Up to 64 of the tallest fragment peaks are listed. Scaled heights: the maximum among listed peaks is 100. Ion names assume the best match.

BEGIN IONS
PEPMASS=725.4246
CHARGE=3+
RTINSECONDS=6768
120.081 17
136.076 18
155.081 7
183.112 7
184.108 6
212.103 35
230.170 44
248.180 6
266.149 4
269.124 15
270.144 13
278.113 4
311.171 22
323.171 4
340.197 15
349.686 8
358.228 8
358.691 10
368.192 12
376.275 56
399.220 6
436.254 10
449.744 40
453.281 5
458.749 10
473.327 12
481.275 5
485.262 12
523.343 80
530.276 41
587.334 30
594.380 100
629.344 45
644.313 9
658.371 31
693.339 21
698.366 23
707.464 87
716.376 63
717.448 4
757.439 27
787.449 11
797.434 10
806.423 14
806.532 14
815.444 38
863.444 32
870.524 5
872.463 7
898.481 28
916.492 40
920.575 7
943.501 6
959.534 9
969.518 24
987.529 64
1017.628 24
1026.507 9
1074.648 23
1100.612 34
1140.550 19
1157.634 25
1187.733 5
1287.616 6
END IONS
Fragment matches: 376.28 [y1 +K[TMT6plex]]; 523.34 [y2 +F]; 594.38 [y3 +A]; 707.46 [y4 +L]; 806.53 [y5 +V]; 920.58 [y6 +N]; 1017.63 [y7 +P]; 1074.65 [y8 +G]; 1187.73 [y9 +I]; 358.23 [b1 +[TMT6plex]-Q]; 530.28 [b3 +GD]; 629.34 [b4 +V]; 716.38 [b5 +S]; 815.44 [b6 +V]; 916.49 [b7 +T]; 987.53 [b8 +A]; 1100.61 [b9 +I]; 1157.63 [b10 +G]; 698.37 [b5-H2O]; 797.43 [b6-H2O]; 898.48 [b7-H2O]; 969.52 [b8-H2O]; 787.45 [a6]; 959.53 [a8]; 155.08 [int(GP)]; 184.11 [int(PN-CO)]; 212.10 [int(PN)]; 269.12 [int(GPN)]; 311.17 [int(PNV)]; 368.19 [int(GPNV)]; 120.08 [imm F]; 230.17 [cleaved tag]
Top candidate: [TMT6plex]-QGDVSVTAIGPNVLAFK[TMT6plex] - 99%
Precursor error: +0.3 ppm | Bond coverage: 15 of 16 | Precursor neutral mass: 2173.252 Da

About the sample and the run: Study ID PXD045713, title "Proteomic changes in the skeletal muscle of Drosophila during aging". organism=Drosophila melanogaster. Sample conditions: run type: fraction series; strain: w1118; material: thorax (skeletal muscle), male; mixed conditions: age 1 week and 8 weeks; fraction: 1. Digestion protease: trypsin. The mass spectrometer used was Orbitrap Fusion, with HCD as the fragmentation method.